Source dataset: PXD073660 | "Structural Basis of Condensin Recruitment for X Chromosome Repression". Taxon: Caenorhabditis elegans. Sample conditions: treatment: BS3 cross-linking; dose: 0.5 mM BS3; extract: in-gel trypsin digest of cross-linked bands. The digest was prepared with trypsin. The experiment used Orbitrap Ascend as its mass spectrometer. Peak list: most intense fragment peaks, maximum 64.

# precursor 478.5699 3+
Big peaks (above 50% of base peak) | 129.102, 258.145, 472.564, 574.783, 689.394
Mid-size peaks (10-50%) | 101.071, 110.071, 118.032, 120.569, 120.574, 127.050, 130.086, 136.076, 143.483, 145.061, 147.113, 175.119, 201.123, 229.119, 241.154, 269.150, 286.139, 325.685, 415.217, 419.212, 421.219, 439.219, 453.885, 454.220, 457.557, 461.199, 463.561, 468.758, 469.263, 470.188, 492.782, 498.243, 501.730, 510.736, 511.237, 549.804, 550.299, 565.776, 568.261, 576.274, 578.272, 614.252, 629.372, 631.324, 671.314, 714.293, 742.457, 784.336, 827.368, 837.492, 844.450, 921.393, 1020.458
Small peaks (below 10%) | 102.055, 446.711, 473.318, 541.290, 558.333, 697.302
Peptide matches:
1. D[Carbamidomethyl]LKVHSEEYEK: 0.45
2. [Carbamidomethyl]-DLKVHSEEYEK: 0.45
Fragment assignments (best match):
m/z 129.102: y1-H2O
m/z 258.145: a2
m/z 574.783: y9^2
m/z 472.564: precursor-H2O^3
m/z 421.219: y10^3
m/z 784.336: y6
m/z 147.113: y1
m/z 130.086: y1-NH3
m/z 921.393: y7
m/z 136.076: imm(Y)
m/z 498.243: b8^2
m/z 511.237: y8^2 isotope
m/z 461.199: y7^2
m/z 631.324: y10^2
m/z 110.071: imm(H)
m/z 565.776: y9-H2O^2
m/z 510.736: y8^2
m/z 568.261: y4
m/z 1020.458: y8
m/z 325.685: b5^2
m/z 145.061: a1
m/z 439.219: y3
m/z 501.730: y8-H2O^2
m/z 286.139: b2
m/z 697.302: y5
m/z 102.055: imm(E)